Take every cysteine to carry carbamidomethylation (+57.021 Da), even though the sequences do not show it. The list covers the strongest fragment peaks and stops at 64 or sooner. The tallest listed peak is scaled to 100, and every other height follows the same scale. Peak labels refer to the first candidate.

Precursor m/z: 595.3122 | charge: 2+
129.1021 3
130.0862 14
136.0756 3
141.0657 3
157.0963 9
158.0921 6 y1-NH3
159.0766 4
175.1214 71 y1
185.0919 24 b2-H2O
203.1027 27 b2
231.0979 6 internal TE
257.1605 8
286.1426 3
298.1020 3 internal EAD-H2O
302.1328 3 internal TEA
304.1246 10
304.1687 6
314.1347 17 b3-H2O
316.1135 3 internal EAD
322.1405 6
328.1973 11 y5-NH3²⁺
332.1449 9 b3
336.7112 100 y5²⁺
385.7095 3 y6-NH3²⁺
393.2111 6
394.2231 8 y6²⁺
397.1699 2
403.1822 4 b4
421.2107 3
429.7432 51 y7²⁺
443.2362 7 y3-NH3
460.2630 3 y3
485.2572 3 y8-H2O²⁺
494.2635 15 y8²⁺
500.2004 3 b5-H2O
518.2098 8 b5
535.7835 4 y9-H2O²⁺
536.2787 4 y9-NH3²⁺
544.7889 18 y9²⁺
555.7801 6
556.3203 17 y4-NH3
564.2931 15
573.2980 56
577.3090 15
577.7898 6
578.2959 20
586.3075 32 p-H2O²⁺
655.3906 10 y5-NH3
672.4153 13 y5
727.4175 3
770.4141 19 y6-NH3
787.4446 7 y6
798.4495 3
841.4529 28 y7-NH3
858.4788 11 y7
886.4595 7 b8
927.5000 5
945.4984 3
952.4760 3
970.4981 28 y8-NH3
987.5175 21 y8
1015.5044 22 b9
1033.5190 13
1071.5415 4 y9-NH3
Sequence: TTEADVLRER - 99%
Chemical formula: C48H84N16O19
Calculated mass: 1188.6099 Da
Explained intensity: 73%
Measured neutral mass: 1188.610 Da

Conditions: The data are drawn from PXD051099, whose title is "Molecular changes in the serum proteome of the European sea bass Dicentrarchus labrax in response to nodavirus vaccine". Biological source: Dicentrarchus labrax. Sample details: material: blood serum. The proteins were cleaved with trypsin. Spectra were acquired on Orbitrap Exploris 480.